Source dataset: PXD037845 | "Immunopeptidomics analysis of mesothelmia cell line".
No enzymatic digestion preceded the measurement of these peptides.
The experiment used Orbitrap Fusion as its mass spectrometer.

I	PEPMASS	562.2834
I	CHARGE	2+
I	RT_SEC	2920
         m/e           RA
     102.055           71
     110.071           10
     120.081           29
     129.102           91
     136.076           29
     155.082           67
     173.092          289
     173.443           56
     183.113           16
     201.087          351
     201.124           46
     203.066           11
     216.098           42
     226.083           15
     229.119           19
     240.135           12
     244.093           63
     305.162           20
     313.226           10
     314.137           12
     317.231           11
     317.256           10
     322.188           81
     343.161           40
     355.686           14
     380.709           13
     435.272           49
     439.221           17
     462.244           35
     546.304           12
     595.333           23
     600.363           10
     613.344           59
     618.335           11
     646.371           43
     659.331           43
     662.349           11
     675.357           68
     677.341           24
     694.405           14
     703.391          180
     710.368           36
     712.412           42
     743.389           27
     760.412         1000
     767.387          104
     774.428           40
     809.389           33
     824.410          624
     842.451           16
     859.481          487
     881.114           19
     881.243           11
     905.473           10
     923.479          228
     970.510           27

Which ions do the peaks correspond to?
322.19 (y2 +RF) | 435.27 (y3 +L) | 710.37 (y5 +M[+15.9949]Q) | 355.69 (y5 2+) | 767.39 (y6 +G) | 824.41 (y7 +G) | 923.48 (y8 +V) | 462.24 (y8 2+) | 201.09 (b2 +AE) | 305.16 (y2-NH3) | 546.30 (y4-NH3) | 646.37 (y5-CH4SO) | 703.39 (y6-CH4SO) | 760.41 (y7-CH4SO) | 859.48 (y8-CH4SO) | 173.09 (a2) | 343.16 (internal EVGG) | 102.06 (immonium E) | 120.08 (immonium F)

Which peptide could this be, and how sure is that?
- AEVGGM[+15.9949]QLRF: 99%

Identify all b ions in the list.
b2.